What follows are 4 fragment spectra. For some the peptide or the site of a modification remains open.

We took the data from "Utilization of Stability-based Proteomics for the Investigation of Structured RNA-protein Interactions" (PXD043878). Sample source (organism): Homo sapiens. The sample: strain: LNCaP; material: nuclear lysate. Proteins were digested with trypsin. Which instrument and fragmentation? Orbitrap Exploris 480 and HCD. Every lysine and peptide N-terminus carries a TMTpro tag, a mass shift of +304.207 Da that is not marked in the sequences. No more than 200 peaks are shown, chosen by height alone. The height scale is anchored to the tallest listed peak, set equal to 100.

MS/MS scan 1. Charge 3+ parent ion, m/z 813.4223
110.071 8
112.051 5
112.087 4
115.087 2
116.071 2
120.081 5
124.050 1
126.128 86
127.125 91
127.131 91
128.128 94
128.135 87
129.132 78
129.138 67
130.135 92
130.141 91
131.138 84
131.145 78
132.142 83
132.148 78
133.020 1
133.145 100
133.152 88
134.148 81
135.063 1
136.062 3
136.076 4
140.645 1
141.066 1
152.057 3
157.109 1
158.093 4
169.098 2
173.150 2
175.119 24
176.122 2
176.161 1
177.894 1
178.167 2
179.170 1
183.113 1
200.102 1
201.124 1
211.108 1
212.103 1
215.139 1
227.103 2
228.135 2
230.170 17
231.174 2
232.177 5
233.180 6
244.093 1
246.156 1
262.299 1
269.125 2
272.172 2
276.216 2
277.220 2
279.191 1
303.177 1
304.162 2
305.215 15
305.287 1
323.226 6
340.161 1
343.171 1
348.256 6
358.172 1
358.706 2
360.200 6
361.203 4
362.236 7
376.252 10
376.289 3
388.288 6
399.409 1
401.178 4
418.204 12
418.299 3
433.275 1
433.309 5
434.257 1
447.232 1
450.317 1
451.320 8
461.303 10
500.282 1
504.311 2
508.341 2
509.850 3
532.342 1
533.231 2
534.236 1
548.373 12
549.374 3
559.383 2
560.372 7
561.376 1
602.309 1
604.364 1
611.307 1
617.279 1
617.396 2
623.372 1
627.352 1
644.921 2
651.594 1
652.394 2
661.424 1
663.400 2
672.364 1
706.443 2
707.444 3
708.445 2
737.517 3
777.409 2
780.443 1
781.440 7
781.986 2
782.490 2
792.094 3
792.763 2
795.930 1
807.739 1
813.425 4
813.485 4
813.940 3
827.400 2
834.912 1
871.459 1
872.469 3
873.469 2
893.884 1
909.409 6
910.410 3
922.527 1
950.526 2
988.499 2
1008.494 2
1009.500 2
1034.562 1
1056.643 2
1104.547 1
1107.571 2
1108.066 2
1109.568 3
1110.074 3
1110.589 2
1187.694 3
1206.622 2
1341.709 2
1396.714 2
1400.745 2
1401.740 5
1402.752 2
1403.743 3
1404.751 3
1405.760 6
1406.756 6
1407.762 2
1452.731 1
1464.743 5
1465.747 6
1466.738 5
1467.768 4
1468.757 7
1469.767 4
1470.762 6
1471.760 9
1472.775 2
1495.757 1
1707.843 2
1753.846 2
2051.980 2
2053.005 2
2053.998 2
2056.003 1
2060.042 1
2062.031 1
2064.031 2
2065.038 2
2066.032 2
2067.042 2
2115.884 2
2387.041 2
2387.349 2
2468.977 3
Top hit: GVVFNEM[Oxidation]KGAFTDNER [99%]
Calculated monoisotopic mass: 2437.2557 Da
Share of listed intensity explained: 80%
Species: Homo sapiens
Neutral mass: 2437.245 Da
Residues the ladder does not order: N5-E6, G9-T12
Fragment assignments: 175.119 (y1 +R) | 304.162 (y2 +E) | 418.204 (y3 +N) | 533.231 (y4 +D) | 909.409 (y8) | 1341.709 (y9 +K) | 362.236 (b1 +G) | 461.303 (b2 +V) | 560.372 (b3 +V) | 707.444 (b4 +F) | 950.526 (b6 +NE) | 157.109 (y1-H2O) | 158.093 (y1-NH3) | 401.178 (y3-NH3) | 433.309 (a2) | 922.527 (a6) | 792.094 (prec-CH4SO³⁺) | 813.425 (prec³⁺) | 112.087 (R-NH3 immonium) | 120.081 (F immonium) | 305.215 (cleaved tag) | 126.128 (tag reporter) | 127.125 (tag reporter) | 127.131 (tag reporter) | 128.128 (tag reporter) | 128.135 (tag reporter) | 129.132 (tag reporter) | 129.138 (tag reporter) | 130.135 (tag reporter) | 130.141 (tag reporter) | 131.138 (tag reporter) | 131.145 (tag reporter) | 132.142 (tag reporter) | 132.148 (tag reporter) | 133.145 (tag reporter) | 133.152 (tag reporter) | 134.148 (tag reporter) | 176.122 (y1 iso1) | 534.236 (y4 iso1) | 561.376 (b3 iso1) | 708.445 (b4 iso1) | 910.410 (y8 iso1)

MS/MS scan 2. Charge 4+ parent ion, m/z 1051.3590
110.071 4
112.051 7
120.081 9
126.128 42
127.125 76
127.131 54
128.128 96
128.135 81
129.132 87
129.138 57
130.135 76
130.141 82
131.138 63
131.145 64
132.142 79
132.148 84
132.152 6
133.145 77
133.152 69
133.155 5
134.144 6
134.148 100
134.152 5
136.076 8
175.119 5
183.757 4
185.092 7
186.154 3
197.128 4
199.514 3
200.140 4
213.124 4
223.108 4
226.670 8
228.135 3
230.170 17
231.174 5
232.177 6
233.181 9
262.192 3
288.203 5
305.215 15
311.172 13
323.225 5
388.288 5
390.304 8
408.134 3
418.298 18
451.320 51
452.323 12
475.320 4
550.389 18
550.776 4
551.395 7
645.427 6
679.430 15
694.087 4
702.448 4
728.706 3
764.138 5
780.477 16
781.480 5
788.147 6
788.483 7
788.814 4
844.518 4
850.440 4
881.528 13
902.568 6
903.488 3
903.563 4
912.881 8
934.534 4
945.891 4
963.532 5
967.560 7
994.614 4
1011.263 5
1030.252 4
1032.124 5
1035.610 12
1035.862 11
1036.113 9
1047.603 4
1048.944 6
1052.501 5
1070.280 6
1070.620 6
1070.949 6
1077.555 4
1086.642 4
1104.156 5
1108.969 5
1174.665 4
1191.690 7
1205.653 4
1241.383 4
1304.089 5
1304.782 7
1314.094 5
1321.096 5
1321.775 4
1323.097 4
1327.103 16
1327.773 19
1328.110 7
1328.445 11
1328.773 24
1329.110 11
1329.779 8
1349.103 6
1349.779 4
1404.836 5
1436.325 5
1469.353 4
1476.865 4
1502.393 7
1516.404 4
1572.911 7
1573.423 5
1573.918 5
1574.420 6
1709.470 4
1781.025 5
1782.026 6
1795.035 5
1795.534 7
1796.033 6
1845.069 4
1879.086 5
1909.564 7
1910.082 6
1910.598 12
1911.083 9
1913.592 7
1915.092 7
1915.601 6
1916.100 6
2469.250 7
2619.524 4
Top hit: IGGIGTVPVGRVETGILRPGM[Oxidation]VVTFAPVNITTEVK [90%]
Calculated monoisotopic mass: 4201.4158 Da
Share of listed intensity explained: 72%
Species: Homo sapiens
Neutral mass: 4201.407 Da
Residues the ladder does not order: G3-I4, T6-V7, P8-R18, P19-A26, P27-N29
Fragment assignments: 451.320 (y1 +K) | 550.389 (y2 +V) | 679.430 (y3 +E) | 780.477 (y4 +T) | 881.528 (y5 +T) | 994.614 (y6 +I) | 1304.782 (y9 +PVN) | 418.298 (b1 +I) | 475.320 (b2 +G) | 645.427 (b4 +GI) | 702.448 (b5 +G) | 902.568 (b7 +TV) | 694.087 (b18³⁺) | 1070.280 (b29³⁺) | 1032.124 (b18-NH3²⁺) | 390.304 (a1) | 228.135 (internal GGI) | 311.172 (internal PVN) | 120.081 (F immonium) | 305.215 (cleaved tag) | 126.128 (tag reporter) | 127.125 (tag reporter) | 127.131 (tag reporter) | 128.128 (tag reporter) | 128.135 (tag reporter) | 129.132 (tag reporter) | 129.138 (tag reporter) | 130.135 (tag reporter) | 130.141 (tag reporter) | 131.138 (tag reporter) | 131.145 (tag reporter) | 132.142 (tag reporter) | 132.148 (tag reporter) | 132.152 (tag reporter) | 133.145 (tag reporter) | 133.152 (tag reporter) | 133.155 (tag reporter) | 134.144 (tag reporter) | 134.148 (tag reporter) | 134.152 (tag reporter) | 452.323 (y1 iso1) | 551.395 (y2 iso1) | 781.480 (y4 iso1) | 903.563 (b7 iso1) | 1070.620 (b29³⁺ iso1) | 1070.949 (b29³⁺ iso2)

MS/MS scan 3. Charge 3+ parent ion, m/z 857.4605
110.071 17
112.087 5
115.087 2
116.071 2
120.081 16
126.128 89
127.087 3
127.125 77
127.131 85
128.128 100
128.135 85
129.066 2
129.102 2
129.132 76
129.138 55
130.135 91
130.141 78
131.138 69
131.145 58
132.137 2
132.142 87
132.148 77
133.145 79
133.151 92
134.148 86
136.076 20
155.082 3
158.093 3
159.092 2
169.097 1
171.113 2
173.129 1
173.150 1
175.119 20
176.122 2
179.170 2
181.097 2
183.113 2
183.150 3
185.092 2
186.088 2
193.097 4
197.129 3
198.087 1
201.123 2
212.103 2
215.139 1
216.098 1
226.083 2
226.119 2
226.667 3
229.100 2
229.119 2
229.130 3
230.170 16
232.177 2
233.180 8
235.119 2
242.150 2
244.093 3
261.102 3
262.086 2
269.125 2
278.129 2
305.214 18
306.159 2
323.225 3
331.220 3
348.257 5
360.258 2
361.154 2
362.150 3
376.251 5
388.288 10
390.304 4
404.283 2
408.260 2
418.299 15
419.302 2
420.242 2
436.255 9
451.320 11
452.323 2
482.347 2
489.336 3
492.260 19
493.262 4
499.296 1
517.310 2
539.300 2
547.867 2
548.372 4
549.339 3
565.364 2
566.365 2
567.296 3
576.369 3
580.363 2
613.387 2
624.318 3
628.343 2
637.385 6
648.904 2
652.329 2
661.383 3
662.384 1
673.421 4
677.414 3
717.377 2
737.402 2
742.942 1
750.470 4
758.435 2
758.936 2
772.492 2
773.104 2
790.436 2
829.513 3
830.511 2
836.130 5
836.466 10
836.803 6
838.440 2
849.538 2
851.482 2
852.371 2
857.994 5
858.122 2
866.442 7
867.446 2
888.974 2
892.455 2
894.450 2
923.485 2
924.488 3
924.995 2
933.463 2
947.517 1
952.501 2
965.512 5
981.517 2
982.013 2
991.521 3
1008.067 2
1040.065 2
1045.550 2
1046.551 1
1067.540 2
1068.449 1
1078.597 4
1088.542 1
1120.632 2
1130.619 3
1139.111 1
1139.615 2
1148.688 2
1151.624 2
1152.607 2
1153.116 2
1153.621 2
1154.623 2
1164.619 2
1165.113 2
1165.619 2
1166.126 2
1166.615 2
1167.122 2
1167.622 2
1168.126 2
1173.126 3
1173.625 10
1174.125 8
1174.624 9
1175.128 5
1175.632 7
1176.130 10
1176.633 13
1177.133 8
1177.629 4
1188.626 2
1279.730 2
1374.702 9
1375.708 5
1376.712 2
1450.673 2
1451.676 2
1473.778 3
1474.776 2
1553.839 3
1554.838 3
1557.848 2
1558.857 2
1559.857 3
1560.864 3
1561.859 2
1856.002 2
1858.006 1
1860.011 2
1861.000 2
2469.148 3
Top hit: LTGM[Oxidation]AFRVPTANVSVVDLTCR [99%]
Calculated monoisotopic mass: 2569.3681 Da
Share of listed intensity explained: 76%
Species: Homo sapiens
Neutral mass: 2569.360 Da
Residues the ladder does not order: T2-G3, F6-R7, P9-N12, S14-D17, L18-T19
Fragment assignments: 175.119 (y1 +R) | 278.129 (y2 +C) | 492.260 (y4 +LT) | 892.455 (y8) | 991.521 (y9 +V) | 1374.702 (y13) | 1473.778 (y14 +V) | 737.402 (y14²⁺) | 888.974 (y16²⁺ +FR) | 924.488 (y17²⁺ +A) | 418.299 (b1 +L) | 576.369 (b3 +TG) | 790.436 (b12²⁺) | 1040.065 (b17²⁺) | 158.093 (y1-NH3) | 261.102 (y2-NH3) | 362.150 (y3-NH3) | 1088.542 (y10-NH3) | 923.485 (b6-H2O) | 390.304 (a1) | 548.372 (a3) | 836.130 (prec-CH4SO³⁺) | 112.087 (R-NH3 immonium) | 120.081 (F immonium) | 305.214 (cleaved tag) | 126.128 (tag reporter) | 127.125 (tag reporter) | 127.131 (tag reporter) | 128.128 (tag reporter) | 128.135 (tag reporter) | 129.132 (tag reporter) | 129.138 (tag reporter) | 130.135 (tag reporter) | 130.141 (tag reporter) | 131.138 (tag reporter) | 131.145 (tag reporter) | 132.137 (tag reporter) | 132.142 (tag reporter) | 132.148 (tag reporter) | 133.145 (tag reporter) | 133.151 (tag reporter) | 134.148 (tag reporter) | 176.122 (y1 iso1) | 419.302 (b1 iso1) | 493.262 (y4 iso1) | 836.466 (prec-CH4SO³⁺ iso1) | 836.803 (prec-CH4SO³⁺ iso2) | 924.995 (y17²⁺ iso1) | 1375.708 (y13 iso1) | 1376.712 (y13 iso2) | 1474.776 (y14 iso1)

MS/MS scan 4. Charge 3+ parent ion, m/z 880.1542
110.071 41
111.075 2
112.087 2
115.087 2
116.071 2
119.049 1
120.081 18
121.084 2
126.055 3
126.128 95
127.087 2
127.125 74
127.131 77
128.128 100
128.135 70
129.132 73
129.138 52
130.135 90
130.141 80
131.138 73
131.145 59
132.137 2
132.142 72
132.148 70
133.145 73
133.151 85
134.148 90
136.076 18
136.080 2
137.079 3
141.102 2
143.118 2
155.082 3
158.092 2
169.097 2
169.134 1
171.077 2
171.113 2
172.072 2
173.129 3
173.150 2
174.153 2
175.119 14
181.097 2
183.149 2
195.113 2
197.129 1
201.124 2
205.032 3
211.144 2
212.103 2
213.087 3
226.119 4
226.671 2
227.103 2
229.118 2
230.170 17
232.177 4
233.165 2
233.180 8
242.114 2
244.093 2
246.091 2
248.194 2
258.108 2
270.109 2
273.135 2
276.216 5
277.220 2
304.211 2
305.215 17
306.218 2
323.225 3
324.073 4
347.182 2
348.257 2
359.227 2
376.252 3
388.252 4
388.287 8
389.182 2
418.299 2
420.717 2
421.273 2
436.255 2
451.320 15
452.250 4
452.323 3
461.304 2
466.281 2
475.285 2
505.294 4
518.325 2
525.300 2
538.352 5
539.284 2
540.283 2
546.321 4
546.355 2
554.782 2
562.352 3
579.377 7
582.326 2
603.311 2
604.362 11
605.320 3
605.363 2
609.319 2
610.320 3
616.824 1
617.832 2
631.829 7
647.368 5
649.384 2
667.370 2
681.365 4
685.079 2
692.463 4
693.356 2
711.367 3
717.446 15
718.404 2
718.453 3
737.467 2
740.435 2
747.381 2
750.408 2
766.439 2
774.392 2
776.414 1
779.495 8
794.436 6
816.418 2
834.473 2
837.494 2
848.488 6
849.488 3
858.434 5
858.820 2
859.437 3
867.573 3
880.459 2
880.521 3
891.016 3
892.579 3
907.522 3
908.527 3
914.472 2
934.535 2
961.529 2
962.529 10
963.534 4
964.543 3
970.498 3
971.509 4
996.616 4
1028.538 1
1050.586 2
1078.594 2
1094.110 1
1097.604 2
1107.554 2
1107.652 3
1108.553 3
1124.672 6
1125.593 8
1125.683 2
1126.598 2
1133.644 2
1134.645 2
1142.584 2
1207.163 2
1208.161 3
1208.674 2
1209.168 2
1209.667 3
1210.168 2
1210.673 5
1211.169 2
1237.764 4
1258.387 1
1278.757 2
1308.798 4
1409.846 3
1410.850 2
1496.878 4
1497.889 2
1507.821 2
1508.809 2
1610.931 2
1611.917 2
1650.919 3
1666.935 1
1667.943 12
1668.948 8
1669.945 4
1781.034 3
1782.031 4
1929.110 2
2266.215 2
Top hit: M[Oxidation]SATFIGNSTAIQELFKR [55%] or MSSTFIGNSTAIQELFKR [35%] or M[Oxidation]ASTFIGNSTAIQELFKR [10%]
The evidence is split between these peptides.
Neutral mass: 2637.441 Da
Fragment assignments, assuming the first: 175.119 (y1 +R) | 304.211 (y2²⁺ +K) | 867.573 (y4 +LF) | 996.616 (y5 +E) | 1124.672 (y6 +Q) | 1237.764 (y7 +I) | 1308.798 (y8 +A) | 1409.846 (y9 +T) | 1496.878 (y10 +S) | 1610.931 (y11 +N) | 1667.943 (y12 +G) | 834.473 (y12²⁺) | 1781.034 (y13 +I) | 891.016 (y13²⁺) | 1050.586 (y16²⁺ +ATF) | 1094.110 (y17²⁺ +S) | 452.250 (b1 +M[Oxidation]) | 539.284 (b2 +S) | 610.320 (b3 +A) | 711.367 (b4 +T) | 858.434 (b5 +F) | 1028.538 (b7 +IG) | 1142.584 (b8 +N) | 158.092 (y1-NH3) | 737.467 (y3-NH3) | 1107.652 (y6-NH3) | 740.435 (y10-NH3²⁺) | 1650.919 (y12-NH3) | 475.285 (b2-CH4SO) | 546.321 (b3-CH4SO) | 647.368 (b4-CH4SO) | 693.356 (b4-H2O) | 794.436 (b5-CH4SO) | 907.522 (b6-CH4SO) | 964.543 (b7-CH4SO) | 582.326 (a3) | 858.820 (prec-CH4SO³⁺) | 112.087 (R-NH3 immonium) | 120.081 (F immonium) | 305.215 (cleaved tag) | 126.128 (tag reporter) | 127.125 (tag reporter) | 127.131 (tag reporter) | 128.128 (tag reporter) | 128.135 (tag reporter) | 129.132 (tag reporter) | 129.138 (tag reporter) | 130.135 (tag reporter) | 130.141 (tag reporter) | 131.138 (tag reporter) | 131.145 (tag reporter) | 132.137 (tag reporter) | 132.142 (tag reporter) | 132.148 (tag reporter) | 133.145 (tag reporter) | 133.151 (tag reporter) | 134.148 (tag reporter) | 121.084 (F immonium iso1) | 306.218 (cleaved tag iso1) | 859.437 (b5 iso1) | 908.527 (b6-CH4SO iso1) | 1125.683 (y6 iso1) | 1410.850 (y9 iso1) | 1497.889 (y10 iso1) | 1668.948 (y12 iso1) | 1669.945 (y12 iso2) | 1782.031 (y13 iso1)